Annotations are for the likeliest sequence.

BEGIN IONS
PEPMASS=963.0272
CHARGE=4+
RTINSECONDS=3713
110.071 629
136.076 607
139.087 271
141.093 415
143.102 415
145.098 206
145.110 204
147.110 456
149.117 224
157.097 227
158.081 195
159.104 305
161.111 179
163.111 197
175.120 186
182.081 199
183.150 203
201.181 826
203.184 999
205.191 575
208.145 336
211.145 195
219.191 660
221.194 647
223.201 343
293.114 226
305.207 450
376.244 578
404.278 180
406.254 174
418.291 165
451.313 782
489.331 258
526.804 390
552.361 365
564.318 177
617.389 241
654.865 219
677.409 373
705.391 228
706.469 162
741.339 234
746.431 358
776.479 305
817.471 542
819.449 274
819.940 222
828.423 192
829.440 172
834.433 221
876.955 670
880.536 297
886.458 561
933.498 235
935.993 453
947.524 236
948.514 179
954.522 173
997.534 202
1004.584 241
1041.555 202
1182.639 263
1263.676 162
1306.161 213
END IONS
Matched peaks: y1 +K[iTRAQ8plex] (451.313), y2 +T (552.361), y5 +NTL (880.536), y7²⁺ +K[iTRAQ8plex]V (706.469), b10²⁺ (705.391), b12²⁺ +LD (819.449), b13²⁺ +D (876.955), b14²⁺ +L (933.498), b15²⁺ +Q (997.534), immonium H (110.071)
Peptide matches:
1. [iTRAQ8plex]-KALQEAHQQALDDLQAEEDK[iTRAQ8plex]VNTLTK[iTRAQ8plex]	0.85
2. something else	0.15
Monoisotopic mass: 3848.1048 Da | Mass error: -6.5 ppm | Bonds covered: 9 of 25

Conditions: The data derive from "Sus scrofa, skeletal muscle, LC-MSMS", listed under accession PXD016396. Organism: Sus scrofa domesticus. Recorded for this sample: run type: fraction series; strain: Duroc x Landrace x Large White crossbred; material: longissimus dorsi skeletal muscle; multiplexed diets: control (1.31% lysine), lysine deficiency (0.83% lysine), lysine rescue, pooled reference; fraction: 12. For digestion, trypsin was used. Precursors were fragmented using HCD; instrument: Orbitrap Fusion.